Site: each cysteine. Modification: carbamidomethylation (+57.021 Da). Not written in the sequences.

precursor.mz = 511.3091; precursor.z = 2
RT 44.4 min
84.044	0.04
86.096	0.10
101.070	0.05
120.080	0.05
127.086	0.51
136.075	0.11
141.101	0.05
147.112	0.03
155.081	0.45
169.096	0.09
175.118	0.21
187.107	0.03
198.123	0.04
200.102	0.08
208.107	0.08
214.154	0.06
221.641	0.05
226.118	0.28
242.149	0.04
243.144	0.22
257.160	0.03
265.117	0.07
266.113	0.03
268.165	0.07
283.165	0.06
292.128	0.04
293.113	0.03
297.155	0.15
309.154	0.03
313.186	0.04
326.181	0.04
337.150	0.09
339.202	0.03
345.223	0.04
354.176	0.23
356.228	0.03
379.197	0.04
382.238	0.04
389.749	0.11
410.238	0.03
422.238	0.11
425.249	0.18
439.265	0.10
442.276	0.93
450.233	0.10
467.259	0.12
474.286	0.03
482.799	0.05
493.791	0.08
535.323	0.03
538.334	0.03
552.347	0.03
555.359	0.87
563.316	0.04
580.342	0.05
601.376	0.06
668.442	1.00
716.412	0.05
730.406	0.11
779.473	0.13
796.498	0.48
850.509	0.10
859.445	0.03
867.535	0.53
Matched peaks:
mz,ion
175.118,y1 +R
345.223,y3 +AV
442.276,y4 +P
555.359,y5 +I
668.442,y6 +I
796.498,y7 +Q
867.535,y8 +A
482.799,y9^2 +P
155.081,b2 +GP
226.118,b3 +A
354.176,b4 +Q
467.259,b5 +I
580.342,b6 +I
257.160,y2-17
425.249,y4-17
538.334,y5-17
779.473,y7-17
850.509,y8-17
474.286,y9-17^2
208.107,b3-18
337.150,b4-17
450.233,b5-17
563.316,b6-17
127.086,a2
198.123,a3
326.181,a4
439.265,a5
552.347,a6
141.101,int(PA-28)
169.096,int(PA)
200.102,int(AQ)
214.154,int(QI-28)
242.149,int(QI)
268.165,int(PAV)
297.155,int(PAQ)
313.186,int(AQI)
410.238,int(PAQI)
84.044,Q-17 immonium
86.096,L/I immonium
101.070,Q immonium
Peptide: GPAQIIPAVR 99%
PTMs: none | Elemental formula: C46H80N14O12 | Error: -4.3 ppm | Intensity explained: 84% | Bond coverage: 8 of 9 | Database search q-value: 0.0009 | Protein: Elongation factor 2 (fusA, Q6LXI2) | Protein's organism: Methanococcus maripaludis | Order not shown by the fragments: A8-V9

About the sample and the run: Derived from Methanococcus maripaludis. The study identifies proteins that interact with the nickel metallochaperones HypA and HypB in the methanogen Methanococcus maripaludis. Strep-tagged HypA or HypB was overexpressed in M. maripaludis and affinity purified, and co-purifying proteins were identified by LC-MS/MS. Experimental condition: material: Strep-Tactin affinity-purified protein complexes. Protein cleavage by trypsin. Tandem mass spectra were obtained on Orbitrap Fusion Lumos.